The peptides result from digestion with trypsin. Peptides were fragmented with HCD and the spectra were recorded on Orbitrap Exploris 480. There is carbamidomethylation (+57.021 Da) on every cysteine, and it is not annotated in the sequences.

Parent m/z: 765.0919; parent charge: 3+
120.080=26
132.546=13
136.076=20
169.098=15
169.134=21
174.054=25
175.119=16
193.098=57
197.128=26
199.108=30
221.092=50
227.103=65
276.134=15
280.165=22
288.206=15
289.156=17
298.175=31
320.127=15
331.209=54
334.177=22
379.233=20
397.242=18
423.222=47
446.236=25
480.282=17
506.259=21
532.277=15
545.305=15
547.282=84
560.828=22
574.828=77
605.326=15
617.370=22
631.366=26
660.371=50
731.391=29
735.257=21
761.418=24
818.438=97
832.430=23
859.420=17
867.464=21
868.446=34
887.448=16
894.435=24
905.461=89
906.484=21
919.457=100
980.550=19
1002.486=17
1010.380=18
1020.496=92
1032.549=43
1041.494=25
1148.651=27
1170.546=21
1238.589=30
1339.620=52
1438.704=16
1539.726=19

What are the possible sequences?
1. KGELRPADLPAIISTWQELR (99%)

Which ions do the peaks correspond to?
919.457 (y7); 574.828 (b11++); 660.371 (y17+++); 1032.549 (y8); 731.391 (y5); 1148.651 (b11); 631.366 (b12++); 832.430 (y6); 867.464 (b8); 980.550 (b9); 175.119 (y1); 288.206 (y2); 545.305 (y4); 169.098 (b2-NH3)